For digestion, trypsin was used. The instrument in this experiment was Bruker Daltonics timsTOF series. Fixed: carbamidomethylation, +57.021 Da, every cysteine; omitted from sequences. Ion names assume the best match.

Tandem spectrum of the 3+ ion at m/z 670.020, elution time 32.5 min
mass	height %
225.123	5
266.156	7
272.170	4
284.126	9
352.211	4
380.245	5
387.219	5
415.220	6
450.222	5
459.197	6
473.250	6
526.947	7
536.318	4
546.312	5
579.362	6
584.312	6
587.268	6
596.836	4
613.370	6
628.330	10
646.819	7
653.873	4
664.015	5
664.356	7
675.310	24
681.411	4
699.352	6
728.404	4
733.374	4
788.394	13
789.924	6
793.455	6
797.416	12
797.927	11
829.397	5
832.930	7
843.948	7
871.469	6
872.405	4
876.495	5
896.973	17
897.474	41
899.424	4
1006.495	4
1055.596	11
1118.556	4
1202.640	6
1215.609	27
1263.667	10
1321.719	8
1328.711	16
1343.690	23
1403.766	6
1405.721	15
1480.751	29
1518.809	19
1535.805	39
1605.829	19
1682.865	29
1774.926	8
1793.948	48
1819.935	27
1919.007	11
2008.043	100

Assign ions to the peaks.
y4 (473.250); y6 +SD (675.310); y7 +I (788.394); y10 +TTQ (1118.556); y11 +P (1215.609); y12 +K (1343.690); y13 +H (1480.751); y14 2+ +L (797.416); y16 +SL (1793.948); y16 2+ (897.474); b4 (415.220); b7 +LHK (793.455); b14 (1535.805); b15 +F (1682.865); b16 +H (1819.935); b17 +V (1919.007); y8-NH3 (899.424); y8-NH3 2+ (450.222); b3-H2O (284.126); b11-H2O (1202.640); b13-NH3 (1403.766); b15-H2O 2+ (832.930); precursor-H2O 3+ (664.015); precursor-NH3 3+ (664.356); precursor (2008.043); internal PTTQIS (628.330)

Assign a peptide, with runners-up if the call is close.
DVSLLHKPTTQISDFHVA
P(correct): 99%

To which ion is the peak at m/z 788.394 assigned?
m/z: 788.394 | Ion: y7 | Description: the last 7 residues (ISDFHVA), charge 1+

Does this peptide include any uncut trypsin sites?
None present.